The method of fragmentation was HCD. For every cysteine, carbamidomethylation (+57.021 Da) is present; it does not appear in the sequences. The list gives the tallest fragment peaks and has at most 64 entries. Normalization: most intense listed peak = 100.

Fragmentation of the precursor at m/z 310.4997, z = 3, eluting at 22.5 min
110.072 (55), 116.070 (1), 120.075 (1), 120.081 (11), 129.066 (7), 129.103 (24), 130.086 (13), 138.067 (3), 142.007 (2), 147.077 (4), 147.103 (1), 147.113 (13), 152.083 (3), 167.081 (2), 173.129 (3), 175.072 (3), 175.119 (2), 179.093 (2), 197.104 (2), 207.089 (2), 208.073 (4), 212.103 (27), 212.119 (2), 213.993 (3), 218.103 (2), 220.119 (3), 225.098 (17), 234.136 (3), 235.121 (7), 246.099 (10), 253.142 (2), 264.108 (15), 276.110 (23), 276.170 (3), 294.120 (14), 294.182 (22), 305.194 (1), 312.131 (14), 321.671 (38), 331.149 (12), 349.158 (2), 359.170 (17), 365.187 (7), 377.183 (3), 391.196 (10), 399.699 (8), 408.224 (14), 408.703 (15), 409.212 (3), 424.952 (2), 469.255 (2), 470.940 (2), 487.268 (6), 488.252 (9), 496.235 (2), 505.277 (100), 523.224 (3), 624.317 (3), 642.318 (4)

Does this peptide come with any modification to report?
None.

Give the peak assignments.
- 147.11: y1
- 294.18: y2
- 408.22: y3
- 505.28: y4
- 253.14: y4++
- 321.67: y5++
- 365.19: y6++
- 408.70: y7++
- 129.10: y1-H2O
- 130.09: y1-NH3
- 276.17: y2-H2O
- 391.20: y3-NH3
- 487.27: y4-H2O
- 488.25: y4-NH3
- 399.70: y7-H2O++
- 173.13: a2
- 147.08: internal SS-CO
- 175.07: internal SS
- 197.10: internal SH-CO
- 207.09: internal SH-H2O
- 212.10: internal PN
- 225.10: internal SH
- 235.12: internal HP
- 294.12: internal SSH-H2O
- 312.13: internal SSH
- 359.17: internal PNF
- 110.07: immonium H
- 120.08: immonium F

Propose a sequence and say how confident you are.
ISSHPNFK (prob. 99%)